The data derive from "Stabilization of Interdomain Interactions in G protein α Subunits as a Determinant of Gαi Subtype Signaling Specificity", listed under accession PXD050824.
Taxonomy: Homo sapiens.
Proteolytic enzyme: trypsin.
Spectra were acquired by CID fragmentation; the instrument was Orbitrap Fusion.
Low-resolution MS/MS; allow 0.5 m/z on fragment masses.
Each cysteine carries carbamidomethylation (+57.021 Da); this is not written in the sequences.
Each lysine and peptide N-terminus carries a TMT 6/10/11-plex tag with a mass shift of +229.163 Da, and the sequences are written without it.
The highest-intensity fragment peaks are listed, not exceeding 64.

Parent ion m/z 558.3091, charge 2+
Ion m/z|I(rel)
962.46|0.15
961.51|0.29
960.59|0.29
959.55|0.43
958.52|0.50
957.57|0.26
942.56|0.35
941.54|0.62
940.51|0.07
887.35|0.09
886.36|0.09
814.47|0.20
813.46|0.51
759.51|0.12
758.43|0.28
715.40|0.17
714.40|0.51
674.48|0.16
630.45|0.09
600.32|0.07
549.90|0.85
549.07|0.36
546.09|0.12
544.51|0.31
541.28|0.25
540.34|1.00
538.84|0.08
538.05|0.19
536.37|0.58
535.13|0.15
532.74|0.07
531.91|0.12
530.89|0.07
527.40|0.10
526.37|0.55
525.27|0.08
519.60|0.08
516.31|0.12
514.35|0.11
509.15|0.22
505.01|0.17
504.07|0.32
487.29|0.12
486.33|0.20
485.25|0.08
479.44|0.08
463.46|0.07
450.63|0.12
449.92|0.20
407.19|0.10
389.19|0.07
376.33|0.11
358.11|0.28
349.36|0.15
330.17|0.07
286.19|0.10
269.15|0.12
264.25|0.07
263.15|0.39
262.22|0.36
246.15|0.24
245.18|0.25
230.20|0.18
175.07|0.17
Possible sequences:
1. QQGQAAGAR: 95%
Modified residues: only the fixed ones | Molecular formula: C42[13C]4H79N16[15N]O15 | Theoretical neutral mass: 1114.6046 Da | Mass error: -0.9 ppm | Share of listed intensity explained: 29% | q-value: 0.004 | From protein: Protein bassoon (BSN, Q9UPA5) | Protein's organism: Homo sapiens | Observed mass: 1114.604 Da | Residues the ladder does not order: G3-A6
Fragment ions: 175.07 is y1, 246.15 is y2, 286.19 is y3-NH3, 330.17 is a1, 358.11 is b1, 486.33 is b2, 525.27 is b3-H2O, 526.37 is b3-NH3, 527.40 is b3-NH3 isotope, 549.07 is precursor-H2O++, 630.45 is y7, 758.43 is y8, 759.51 is y8 isotope, 813.46 is b6, 814.47 is b6 isotope, 941.54 is b8, 942.56 is b8 isotope